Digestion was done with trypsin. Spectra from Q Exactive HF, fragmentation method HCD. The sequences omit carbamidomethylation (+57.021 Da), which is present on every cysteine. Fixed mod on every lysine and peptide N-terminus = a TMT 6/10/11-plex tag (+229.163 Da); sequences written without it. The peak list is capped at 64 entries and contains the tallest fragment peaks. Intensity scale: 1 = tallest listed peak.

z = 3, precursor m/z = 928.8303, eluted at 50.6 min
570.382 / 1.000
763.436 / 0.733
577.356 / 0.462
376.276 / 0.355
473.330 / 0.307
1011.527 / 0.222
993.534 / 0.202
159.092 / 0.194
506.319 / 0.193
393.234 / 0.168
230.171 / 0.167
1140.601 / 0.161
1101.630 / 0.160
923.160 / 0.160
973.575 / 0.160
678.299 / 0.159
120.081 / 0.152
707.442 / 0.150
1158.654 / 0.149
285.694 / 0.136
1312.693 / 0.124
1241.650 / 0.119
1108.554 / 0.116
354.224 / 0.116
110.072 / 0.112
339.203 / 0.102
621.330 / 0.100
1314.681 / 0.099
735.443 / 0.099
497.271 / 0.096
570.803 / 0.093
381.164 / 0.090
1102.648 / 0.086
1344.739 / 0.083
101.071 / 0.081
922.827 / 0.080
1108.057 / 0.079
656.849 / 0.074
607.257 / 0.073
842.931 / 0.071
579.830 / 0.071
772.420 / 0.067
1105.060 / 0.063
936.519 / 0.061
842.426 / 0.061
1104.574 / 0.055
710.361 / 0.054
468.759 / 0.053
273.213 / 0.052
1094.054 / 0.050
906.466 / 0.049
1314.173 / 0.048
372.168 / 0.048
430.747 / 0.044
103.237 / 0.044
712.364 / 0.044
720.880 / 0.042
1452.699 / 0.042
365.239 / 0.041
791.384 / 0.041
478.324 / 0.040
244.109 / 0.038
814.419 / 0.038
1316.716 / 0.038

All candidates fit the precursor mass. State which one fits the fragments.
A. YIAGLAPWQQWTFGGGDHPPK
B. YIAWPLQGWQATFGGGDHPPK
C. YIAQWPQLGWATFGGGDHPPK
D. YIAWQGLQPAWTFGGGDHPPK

Answer: B
b and y ions that find a matching peak: 21 for A, 30 for B, 21 for C and 21 for D.

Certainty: 99%
Peak labels: 101.07 is immonium Q; 110.07 is immonium H; 120.08 is immonium F; 159.09 is immonium W; 230.17 is whole tag; 244.11 is int GW; 285.69 is y3^2; 339.20 is int PLQ; 354.22 is y4^2; 365.24 is a1; 372.17 is int QGW; 376.28 is y1; 393.23 is b1; 468.76 is y7^2; 473.33 is y2; 478.32 is a2; 497.27 is y8^2; 506.32 is b2; 570.38 is y3; 570.80 is y9^2; 577.36 is b3; 621.33 is y10^2; 656.85 is y11^2; 707.44 is y4; 710.36 is int PLQGWQ; 712.36 is y12-NH3^2; 720.88 is y12^2; 735.44 is a4; 763.44 is b4; 842.43 is y14^2; 842.93 is y14^2 isotope; 906.47 is y15^2; 922.83 is precursor-H2O^3; 923.16 is precursor-NH3^3; 936.52 is y7; 973.58 is b6; 993.53 is y8; 1011.53 is y17^2; 1101.63 is b7; 1104.57 is y18^2; 1108.06 is b18^2; 1108.55 is b18^2 isotope; 1140.60 is y9; 1158.65 is b8; 1241.65 is y10; 1312.69 is y11; 1344.74 is b9